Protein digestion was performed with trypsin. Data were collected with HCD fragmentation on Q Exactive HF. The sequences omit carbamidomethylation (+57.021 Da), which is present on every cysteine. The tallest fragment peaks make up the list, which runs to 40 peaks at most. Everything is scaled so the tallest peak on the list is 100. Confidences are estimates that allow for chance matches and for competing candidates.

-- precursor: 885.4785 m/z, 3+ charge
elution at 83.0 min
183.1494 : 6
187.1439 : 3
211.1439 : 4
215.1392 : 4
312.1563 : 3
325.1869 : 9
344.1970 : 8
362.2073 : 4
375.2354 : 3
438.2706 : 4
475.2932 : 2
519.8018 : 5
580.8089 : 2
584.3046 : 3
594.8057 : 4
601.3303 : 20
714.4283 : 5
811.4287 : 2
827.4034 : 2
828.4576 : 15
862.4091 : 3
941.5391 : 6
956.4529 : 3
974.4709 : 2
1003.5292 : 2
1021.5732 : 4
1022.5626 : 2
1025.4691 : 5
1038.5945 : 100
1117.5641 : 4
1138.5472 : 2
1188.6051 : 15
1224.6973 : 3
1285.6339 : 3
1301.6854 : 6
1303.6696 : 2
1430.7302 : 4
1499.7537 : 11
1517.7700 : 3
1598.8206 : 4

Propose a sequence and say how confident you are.
1. LTFLYLDHNALESVPLNLPESLR, 99%

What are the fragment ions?
1038.5945 -> y9; 601.3303 -> y5; 828.4576 -> y7; 1188.6051 -> b10; 1499.7537 -> b13-H2O; 325.1869 -> internal PLN; 344.1970 -> b3-H2O; 183.1494 -> internal PL-CO; 1301.6854 -> b11; 941.5391 -> y8; 519.8018 -> y9^2+; 215.1392 -> b2; 1430.7302 -> b12; 362.2073 -> b3; 1021.5732 -> y9-NH3; 211.1439 -> internal PL; 1598.8206 -> b14-H2O; 1117.5641 -> b9; 438.2706 -> internal PLNL; 594.8057 -> b10^2+; 1517.7700 -> b13; 375.2354 -> y3; 584.3046 -> y5-NH3; 187.1439 -> a2; 1224.6973 -> y11; 1003.5292 -> b8; 475.2932 -> b4; 811.4287 -> y7-NH3

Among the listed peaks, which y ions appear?
y3, y5, y7, y8, y9 and y11.